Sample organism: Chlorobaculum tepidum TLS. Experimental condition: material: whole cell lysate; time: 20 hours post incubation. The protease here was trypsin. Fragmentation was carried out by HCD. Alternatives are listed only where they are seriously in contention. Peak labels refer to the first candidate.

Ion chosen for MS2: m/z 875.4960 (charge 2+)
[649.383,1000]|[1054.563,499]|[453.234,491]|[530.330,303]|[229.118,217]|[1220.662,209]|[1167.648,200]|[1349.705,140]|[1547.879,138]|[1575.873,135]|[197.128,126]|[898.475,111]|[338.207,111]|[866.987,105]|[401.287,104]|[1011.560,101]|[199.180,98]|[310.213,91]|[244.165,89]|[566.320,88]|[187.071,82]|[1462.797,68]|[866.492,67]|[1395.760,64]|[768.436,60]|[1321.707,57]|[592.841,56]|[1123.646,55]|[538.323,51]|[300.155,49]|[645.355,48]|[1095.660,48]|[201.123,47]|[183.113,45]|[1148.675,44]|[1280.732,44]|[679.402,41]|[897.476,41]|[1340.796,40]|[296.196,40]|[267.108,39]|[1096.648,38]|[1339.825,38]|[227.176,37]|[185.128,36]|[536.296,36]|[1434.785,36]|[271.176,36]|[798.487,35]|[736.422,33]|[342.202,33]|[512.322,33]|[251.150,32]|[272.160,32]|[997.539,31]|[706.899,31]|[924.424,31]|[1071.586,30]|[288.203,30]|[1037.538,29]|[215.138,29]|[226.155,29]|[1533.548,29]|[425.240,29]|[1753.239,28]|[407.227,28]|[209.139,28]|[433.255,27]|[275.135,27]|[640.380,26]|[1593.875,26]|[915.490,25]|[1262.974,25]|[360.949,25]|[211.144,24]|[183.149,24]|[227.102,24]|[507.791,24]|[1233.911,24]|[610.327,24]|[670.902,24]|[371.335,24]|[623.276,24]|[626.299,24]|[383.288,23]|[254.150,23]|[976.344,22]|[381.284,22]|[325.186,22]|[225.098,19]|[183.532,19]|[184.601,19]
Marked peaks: {"y2": 288.203, "y3": 401.287, "y4": 530.330, "y5": 645.355, "y8++": 507.791, "y9": 1071.586, "y9++": 536.296, "y10++": 592.841, "y11++": 649.383, "y12++": 706.899, "b3": 338.207, "b4": 453.234, "b5": 566.320, "b6": 679.402, "b7": 736.422, "b11": 1220.662, "b12": 1349.705, "b13": 1462.797, "b14": 1575.873, "y2-NH3": 271.176, "y4-H2O": 512.322, "y7-NH3": 898.475, "y8-NH3": 997.539, "y9-NH3": 1054.563, "y10-NH3": 1167.648, "y11-NH3": 1280.732, "y11-H2O++": 640.380, "y12-NH3": 1395.760, "a2": 197.128, "a3": 310.213, "a4": 425.240, "a5": 538.323, "a12": 1321.707, "a14": 1547.879, "precursor-H2O++": 866.492, "precursor-NH3++": 866.987, "internal II-CO": 199.180, "internal ID-CO": 201.123, "internal II": 227.176, "internal ID": 229.118, "internal IID": 342.202}
Proposed peptide: (-17.03)-QIIDLIGVNRDEILR (99%)
PTMs: cyclisation to pyroglutamate on the N-terminus; Chemical formula: C77H132N22O24; Precursor error: -0.6 ppm; Share of listed intensity explained: 75%; Backbone bonds with an ion: 10 of 14; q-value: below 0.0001; Protein's organism: Chlorobaculum tepidum; Neutral mass: 1748.977 Da; Stretches of unproven order: Q1-I3, V8-R10